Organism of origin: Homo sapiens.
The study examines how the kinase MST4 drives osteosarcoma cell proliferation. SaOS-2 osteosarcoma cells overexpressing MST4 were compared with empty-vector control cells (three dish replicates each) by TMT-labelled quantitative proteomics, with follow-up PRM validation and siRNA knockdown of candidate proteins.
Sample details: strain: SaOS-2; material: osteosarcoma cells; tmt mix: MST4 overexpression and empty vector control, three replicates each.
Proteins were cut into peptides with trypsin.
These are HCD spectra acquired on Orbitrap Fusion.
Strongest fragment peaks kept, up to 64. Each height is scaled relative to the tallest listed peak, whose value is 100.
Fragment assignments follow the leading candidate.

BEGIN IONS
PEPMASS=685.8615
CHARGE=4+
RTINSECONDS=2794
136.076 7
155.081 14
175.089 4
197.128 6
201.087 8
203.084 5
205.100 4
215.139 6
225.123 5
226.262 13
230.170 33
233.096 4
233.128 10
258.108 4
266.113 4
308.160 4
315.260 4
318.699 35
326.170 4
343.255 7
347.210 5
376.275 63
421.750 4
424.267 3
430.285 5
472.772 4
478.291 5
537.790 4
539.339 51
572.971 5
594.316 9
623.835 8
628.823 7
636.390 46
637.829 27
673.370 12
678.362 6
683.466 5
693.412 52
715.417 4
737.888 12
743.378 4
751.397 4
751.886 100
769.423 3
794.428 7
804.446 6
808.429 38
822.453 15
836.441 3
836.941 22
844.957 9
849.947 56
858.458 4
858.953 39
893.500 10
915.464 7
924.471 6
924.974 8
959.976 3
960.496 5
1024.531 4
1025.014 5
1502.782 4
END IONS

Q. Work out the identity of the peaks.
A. 376.275 -> y1, 539.339 -> y2, 636.390 -> y3, 318.699 -> y3^2+, 693.412 -> y4, 347.210 -> y4^2+, 822.453 -> y5, 893.500 -> y6, 1024.531 -> y7, 343.255 -> b1, 430.285 -> b2, 472.772 -> b7^2+, 594.316 -> b9^2+, 637.829 -> b10^2+, 751.886 -> b12^2+, 808.429 -> b13^2+, 858.953 -> b14^2+, 924.471 -> b15^2+, 804.446 -> y5-H2O, 628.823 -> b10-H2O^2+, 678.362 -> b11-H2O^2+, 743.378 -> b12-NH3^2+, 849.947 -> b14-H2O^2+, 915.464 -> b15-H2O^2+, 315.260 -> a1, 155.081 -> int(GP), 175.089 -> int(MA-CO), 197.128 -> int(LT-H2O), 201.087 -> int(AE), 203.084 -> int(MA), 205.100 -> int(TM-CO), 215.139 -> int(LT), 233.096 -> int(TM), 258.108 -> int(AEG), 136.076 -> Imm-Y, 230.170 -> tag ion, 924.974 -> b15^2+ isotope

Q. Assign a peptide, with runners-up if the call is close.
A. (+229.16)-LSVSGRDENSVELTMAEGPYK(+229.16)
Estimated confidence: near certain
Other contenders: none in contention

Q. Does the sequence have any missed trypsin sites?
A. It contains 1, located after R6.